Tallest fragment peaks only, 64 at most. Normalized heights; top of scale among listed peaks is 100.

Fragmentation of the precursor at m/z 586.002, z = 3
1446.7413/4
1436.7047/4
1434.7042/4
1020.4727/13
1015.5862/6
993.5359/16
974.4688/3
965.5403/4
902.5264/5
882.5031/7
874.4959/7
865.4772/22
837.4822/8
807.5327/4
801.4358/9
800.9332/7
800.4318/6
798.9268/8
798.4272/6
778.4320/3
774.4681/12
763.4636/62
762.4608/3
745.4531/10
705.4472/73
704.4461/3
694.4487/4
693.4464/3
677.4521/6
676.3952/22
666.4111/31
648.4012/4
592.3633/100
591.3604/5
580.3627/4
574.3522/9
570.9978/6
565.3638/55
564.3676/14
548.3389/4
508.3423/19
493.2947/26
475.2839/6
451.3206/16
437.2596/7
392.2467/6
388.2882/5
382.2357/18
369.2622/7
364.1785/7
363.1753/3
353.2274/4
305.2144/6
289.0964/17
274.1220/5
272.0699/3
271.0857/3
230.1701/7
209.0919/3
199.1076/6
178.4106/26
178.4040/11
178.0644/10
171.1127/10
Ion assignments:
171.11,internal PT-CO
199.11,internal PT
274.12,internal LC(cam)
289.10,internal C(cam)Q
305.21,whole tag
382.24,y(5)^2+
392.25,b(1)
437.26,y(6)-H2O^2+
451.32,y(1)
475.28,b(2)-H2O
493.29,b(2)
508.34,y(2)
548.34,y(3)-NH3
564.37,a(3)
565.36,y(3)
574.35,b(3)-H2O
592.36,b(3)
648.40,y(4)-H2O
666.41,y(4)
677.45,a(4)
705.45,b(4)
745.45,y(5)-H2O
763.46,y(5)
837.48,a(5)
865.48,b(5)
874.50,y(6)-NH3
965.54,a(6)
993.54,b(6)
What it could be:
* (tmtpro)-STVLC(cam)QPTGGK(tmtpro) (99%)
Modified residues: a TMTpro tag on the N-terminus, carbamidomethylation on C5 and a TMTpro tag on K11 | Formula: C63[13C]14H132N16[15N]4O23S | Monoisotopic mass: 1754.9846 Da | Intensity explained: 70% | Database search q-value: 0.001 | Precursor neutral mass: 1754.984 Da | Order not fixed by the main ion series: none

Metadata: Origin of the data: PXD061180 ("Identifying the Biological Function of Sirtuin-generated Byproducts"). This one is from Homo sapiens. Sample conditions: strain: HCT116; material: cell lysate; extract: soluble fraction after 48-58 °C heat gradient; multiplexed treatments: water control, O-acetyl-ADP-ribose, ADP-ribose, nicotinamide, NAD, AMP (1 mM each). Digestion protease: trypsin. Tandem mass spectra were obtained on Orbitrap Fusion Lumos by means of HCD fragmentation.